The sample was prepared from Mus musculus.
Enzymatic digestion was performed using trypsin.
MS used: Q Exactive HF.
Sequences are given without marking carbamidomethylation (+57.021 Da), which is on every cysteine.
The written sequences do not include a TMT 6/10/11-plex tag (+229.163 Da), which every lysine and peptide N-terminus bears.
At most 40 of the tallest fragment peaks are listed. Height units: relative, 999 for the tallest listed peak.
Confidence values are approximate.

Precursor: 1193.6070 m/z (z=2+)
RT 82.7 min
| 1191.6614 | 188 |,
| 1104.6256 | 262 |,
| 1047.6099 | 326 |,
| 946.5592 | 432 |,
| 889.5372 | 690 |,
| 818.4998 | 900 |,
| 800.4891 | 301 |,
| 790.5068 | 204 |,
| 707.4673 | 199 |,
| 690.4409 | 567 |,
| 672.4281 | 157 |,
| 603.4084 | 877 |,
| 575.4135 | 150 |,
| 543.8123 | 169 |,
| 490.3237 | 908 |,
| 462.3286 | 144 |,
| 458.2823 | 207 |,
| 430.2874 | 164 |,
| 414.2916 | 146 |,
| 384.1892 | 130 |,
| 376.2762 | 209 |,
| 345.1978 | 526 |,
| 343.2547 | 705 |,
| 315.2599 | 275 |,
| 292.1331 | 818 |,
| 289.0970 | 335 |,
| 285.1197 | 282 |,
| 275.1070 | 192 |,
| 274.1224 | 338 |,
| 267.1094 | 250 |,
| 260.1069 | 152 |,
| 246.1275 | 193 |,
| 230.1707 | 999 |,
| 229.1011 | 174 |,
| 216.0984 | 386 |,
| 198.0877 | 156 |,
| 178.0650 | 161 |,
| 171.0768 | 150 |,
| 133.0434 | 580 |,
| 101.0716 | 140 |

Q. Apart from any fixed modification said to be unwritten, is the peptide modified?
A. No, none.

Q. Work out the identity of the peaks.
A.
y2 +CL: 292.1331
b1 +L: 343.2547
b2 +F: 490.3237
b3 +L: 603.4084
b4 +S: 690.4409
b5 +Q: 818.4998
b6 +A: 889.5372
b7 +G: 946.5592
b8 +T: 1047.6099
b9 +G: 1104.6256
b10 +S: 1191.6614
y2-H2O: 274.1224
b4-H2O: 672.4281
b5-H2O: 800.4891
a1: 315.2599
a2: 462.3286
a3: 575.4135
a5: 790.5068
internal-SQ-H2O: 198.0877
internal-SQ: 216.0984
internal-VC: 260.1069
internal-CQ: 289.0970
imm(Q): 101.0716
imm(C(cam)): 133.0434
tag ion: 230.1707

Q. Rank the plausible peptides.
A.
  LFLSQAGTGSTCQINTSVCL (99%)

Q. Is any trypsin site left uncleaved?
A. No missed cleavages.